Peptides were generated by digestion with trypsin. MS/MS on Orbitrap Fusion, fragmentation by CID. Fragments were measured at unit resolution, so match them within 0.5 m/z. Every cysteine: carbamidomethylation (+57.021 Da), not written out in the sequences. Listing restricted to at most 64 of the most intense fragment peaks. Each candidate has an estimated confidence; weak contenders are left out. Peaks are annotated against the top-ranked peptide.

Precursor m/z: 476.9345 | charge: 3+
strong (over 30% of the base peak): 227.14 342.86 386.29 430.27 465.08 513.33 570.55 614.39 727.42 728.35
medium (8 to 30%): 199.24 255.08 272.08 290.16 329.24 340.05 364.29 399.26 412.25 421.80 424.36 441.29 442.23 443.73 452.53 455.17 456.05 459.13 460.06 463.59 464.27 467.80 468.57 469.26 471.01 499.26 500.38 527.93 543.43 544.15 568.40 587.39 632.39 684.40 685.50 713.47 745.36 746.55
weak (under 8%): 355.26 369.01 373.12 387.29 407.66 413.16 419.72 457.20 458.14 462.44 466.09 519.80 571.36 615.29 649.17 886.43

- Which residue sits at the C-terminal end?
  Arginine, symbol R.

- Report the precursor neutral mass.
  Take the m/z, subtract 1.00728, multiply what remains by 3, and you get 1427.782 Da.

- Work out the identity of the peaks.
  272.08 y2 | 587.39 y5 | 684.40 y6 | 342.86 y6^2+ | 399.26 y7^2+ | 463.59 y8^2+ | 519.80 y9^2+ | 570.55 y10^2+ | 290.16 b2 | 632.39 b5 | 745.36 b6 | 421.80 b7^2+ | 544.15 b9^2+ | 255.08 y2-NH3 | 364.29 b6-H2O^2+ | 471.01 parent-H2O^3+ | 746.55 b6 isotope

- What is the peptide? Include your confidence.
  CETLKLPLMAPR - 99%

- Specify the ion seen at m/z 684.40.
  You are looking at y6 at m/z 684.40, which corresponds to the last 6 residues (PLMAPR), charge 1+.

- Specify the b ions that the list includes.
  b2, b5, b6, b7 and b9.

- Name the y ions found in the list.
  y2, y5, y6, y7, y8, y9 and y10.

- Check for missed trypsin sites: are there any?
  Missed cleavages: 1; C-terminal to K5.